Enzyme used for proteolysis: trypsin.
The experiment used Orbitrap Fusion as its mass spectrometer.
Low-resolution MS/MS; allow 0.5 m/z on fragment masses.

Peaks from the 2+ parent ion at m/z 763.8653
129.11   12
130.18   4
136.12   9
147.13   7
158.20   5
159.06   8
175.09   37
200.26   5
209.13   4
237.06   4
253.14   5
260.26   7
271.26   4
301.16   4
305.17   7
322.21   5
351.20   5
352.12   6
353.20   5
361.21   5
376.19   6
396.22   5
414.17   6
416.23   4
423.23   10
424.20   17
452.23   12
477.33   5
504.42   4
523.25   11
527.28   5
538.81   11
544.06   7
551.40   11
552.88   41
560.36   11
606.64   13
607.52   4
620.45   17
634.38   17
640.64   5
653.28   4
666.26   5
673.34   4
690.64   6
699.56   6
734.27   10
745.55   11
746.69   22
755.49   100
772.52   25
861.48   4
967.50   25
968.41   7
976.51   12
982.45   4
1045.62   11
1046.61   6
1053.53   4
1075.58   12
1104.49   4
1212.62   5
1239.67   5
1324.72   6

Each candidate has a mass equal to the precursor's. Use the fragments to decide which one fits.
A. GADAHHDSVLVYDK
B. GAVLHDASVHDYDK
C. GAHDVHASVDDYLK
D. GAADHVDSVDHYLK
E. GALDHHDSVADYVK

GAADHVDSVDHYLK, choice D. For the b and y ions, the match counts are 10 for A, 6 for B, 10 for C, 20 for D and 5 for E.

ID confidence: 0.99
Identified fragments: 129.11 b2, 136.12 Y immonium, 147.13 y1, 200.26 b3, 260.26 y2, 423.23 y3, 424.20 a5, 452.23 b5, 523.25 a6, 551.40 b6, 552.88 b11++, 560.36 y4, 634.38 b12++, 666.26 b7, 861.48 y7, 967.50 b10, 968.41 b10 13C, 976.51 y8, 1075.58 y9, 1104.49 b11, 1212.62 y10, 1239.67 a12